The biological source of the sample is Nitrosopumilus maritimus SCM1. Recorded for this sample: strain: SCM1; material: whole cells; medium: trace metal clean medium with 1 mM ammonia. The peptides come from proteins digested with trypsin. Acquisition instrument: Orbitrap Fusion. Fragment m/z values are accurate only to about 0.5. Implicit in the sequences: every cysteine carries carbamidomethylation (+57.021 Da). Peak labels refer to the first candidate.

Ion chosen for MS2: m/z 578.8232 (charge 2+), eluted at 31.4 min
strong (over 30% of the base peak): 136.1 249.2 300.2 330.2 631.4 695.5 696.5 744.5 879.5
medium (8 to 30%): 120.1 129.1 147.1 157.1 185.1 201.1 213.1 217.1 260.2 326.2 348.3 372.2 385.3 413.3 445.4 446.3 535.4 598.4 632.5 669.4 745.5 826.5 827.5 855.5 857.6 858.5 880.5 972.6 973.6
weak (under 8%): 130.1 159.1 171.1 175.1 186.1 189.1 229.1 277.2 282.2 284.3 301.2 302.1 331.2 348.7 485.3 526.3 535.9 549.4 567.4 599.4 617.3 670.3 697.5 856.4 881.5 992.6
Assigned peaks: y6 744.5, b3 300.2, y5 631.4, b8-H2O 879.5, y8 972.6, a4 385.3, y4 445.4, y6 isotope 745.5, a2 157.1, b8-H2O isotope 880.5, b4 413.3, b2 185.1, y5 isotope 632.5, y8 isotope 973.6, y7 857.6, y1 147.1, y9++ 535.4, y7 isotope 858.5, y1-H2O 129.1, y2 260.2, y4 isotope 446.3, b5 526.3, immonium W 159.1, b3-H2O 282.2, b9-H2O 992.6
Putative IDs:
1) SPDIIWGQIK - very high
PTMs: none
From protein: CCA-adding enzyme (cca, A9A3X8)